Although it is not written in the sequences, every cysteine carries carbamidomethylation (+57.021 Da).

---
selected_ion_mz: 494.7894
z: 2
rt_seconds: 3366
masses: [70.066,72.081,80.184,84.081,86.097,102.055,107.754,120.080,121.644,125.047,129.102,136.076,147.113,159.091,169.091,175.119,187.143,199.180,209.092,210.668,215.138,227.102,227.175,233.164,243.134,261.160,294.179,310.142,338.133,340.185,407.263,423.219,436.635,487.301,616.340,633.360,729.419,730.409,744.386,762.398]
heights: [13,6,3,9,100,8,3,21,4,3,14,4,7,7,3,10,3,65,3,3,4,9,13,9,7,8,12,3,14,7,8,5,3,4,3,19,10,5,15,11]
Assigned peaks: y1 +K 147.113 | y2 +F 294.179 | y3 +L 407.263 | y5 +PE 633.360 | y6 +E 762.398 | b2 +LI 227.175 | y1-18 129.102 | y5-17 616.340 | y6-18 744.386 | a2 199.180 | internal EP-18 209.092 | internal IE-28 215.138 | internal EP 227.102 | internal LF-28 233.164 | internal IE 243.134 | internal LF 261.160 | internal IEP 340.185 | Imm-P 70.066 | Imm-K-17 84.081 | Imm-L/I 86.097 | Imm-E 102.055 | Imm-F 120.080
Peptide call: LIEPELFK, firm, 98%
PTMs: none
Theoretical neutral mass: 987.5641 Da
Precursor mass error: +0.2 ppm
Explained intensity: 80%
From protein: Fatty acid synthase subunit alpha (ASPBRDRAFT_205359, A0A1L9UUG5)
Residues: 1080-1087
Observed mass: 987.564 Da
Residues whose order the peaks leave open: P4-E5

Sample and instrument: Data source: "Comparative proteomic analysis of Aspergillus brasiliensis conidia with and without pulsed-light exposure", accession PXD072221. The sample under study is from Aspergillus brasiliensis CBS 101740. Digestion protease: trypsin. Acquired on Q Exactive HF.